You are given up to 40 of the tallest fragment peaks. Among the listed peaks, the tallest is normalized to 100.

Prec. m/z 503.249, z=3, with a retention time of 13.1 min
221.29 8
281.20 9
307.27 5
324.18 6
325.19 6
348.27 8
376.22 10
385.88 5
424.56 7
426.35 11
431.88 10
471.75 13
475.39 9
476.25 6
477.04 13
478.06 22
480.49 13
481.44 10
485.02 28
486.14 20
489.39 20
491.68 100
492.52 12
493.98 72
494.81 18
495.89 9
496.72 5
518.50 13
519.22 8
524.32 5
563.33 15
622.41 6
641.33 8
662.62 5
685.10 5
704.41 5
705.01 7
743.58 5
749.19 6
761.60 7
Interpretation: VDKGSSSSGGQGINSK, 0.90
Calculated monoisotopic mass: 1506.7274 Da | Cleavages seen: 6 of 15 | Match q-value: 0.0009 | Neutral mass: 1506.725 Da
Fragment assignments:
221.29 8 unassigned
281.20 9 unassigned
307.27 5 unassigned
324.18 6 unassigned
325.19 6 b3-H2O+
348.27 8 y3+
376.22 10 unassigned
385.88 5 unassigned
424.56 7 y9++
426.35 11 unassigned
431.88 10 b10++
471.75 13 unassigned
475.39 9 unassigned
476.25 6 unassigned
477.04 13 unassigned
478.06 22 unassigned
480.49 13 unassigned
481.44 10 unassigned
485.02 28 unassigned
486.14 20 unassigned
489.39 20 unassigned
491.68 100 unassigned
492.52 12 unassigned
493.98 72 unassigned
494.81 18 unassigned
495.89 9 unassigned
496.72 5 unassigned
518.50 13 y5+
519.22 8 unassigned
524.32 5 b12++
563.33 15 unassigned
622.41 6 unassigned
641.33 8 unassigned
662.62 5 unassigned
685.10 5 unassigned
704.41 5 unassigned
705.01 7 y15++
743.58 5 unassigned
749.19 6 unassigned
761.60 7 unassigned

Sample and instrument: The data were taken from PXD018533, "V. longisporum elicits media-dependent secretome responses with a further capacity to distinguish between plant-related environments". Species: Verticillium longisporum. Supernatant proteins precipitated with TCA/acetone, separated by 12% SDS-PAGE, lanes cut into ten slices, in-gel trypsin digestion; C18 PepMap nano-LC with LTQ Velos Pro MS/MS; Proteome Discoverer Sequest/Mascot search, spectral counting. Sample details: strain: Vl43; material: culture supernatant (exoproteome); medium: simulated xylem medium; time: 4 days in test medium after 4 days pre-culture. Protease used: trypsin. Measured on LTQ Orbitrap Velos (CID). Fragment m/z values are accurate only to about 0.5.